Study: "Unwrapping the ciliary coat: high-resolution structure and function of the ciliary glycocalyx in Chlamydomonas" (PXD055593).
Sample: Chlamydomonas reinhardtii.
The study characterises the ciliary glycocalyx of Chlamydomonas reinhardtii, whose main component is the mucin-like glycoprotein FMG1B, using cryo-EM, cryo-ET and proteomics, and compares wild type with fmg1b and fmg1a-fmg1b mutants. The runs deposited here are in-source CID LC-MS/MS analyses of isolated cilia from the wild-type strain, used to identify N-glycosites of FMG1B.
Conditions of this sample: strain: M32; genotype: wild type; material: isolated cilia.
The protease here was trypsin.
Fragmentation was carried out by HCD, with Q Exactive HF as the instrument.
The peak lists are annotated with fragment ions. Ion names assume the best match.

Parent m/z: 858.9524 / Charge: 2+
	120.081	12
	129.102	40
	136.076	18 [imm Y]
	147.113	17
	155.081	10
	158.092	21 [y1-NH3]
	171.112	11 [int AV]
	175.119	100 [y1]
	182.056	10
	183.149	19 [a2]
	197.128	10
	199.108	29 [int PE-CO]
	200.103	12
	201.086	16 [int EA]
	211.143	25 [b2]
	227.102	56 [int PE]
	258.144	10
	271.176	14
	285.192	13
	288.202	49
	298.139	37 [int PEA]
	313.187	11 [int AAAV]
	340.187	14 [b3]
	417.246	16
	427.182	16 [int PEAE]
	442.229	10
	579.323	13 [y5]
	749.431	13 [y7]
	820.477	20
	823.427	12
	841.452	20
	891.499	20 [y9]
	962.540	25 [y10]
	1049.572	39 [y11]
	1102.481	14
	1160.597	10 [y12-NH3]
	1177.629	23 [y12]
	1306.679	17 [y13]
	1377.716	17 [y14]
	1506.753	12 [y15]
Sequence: LPEAEQSAAAAVALYGR
Estimated confidence: 0.99
Modified residues: none
Calculated monoisotopic mass: 1715.8842 Da
Mass error: +3.5 ppm
Backbone bonds with an ion: 10 of 16
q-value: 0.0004
Protein's organism: Chlamydomonas reinhardtii
Order taken from the database: L1-P2, A11-V12, A13-G16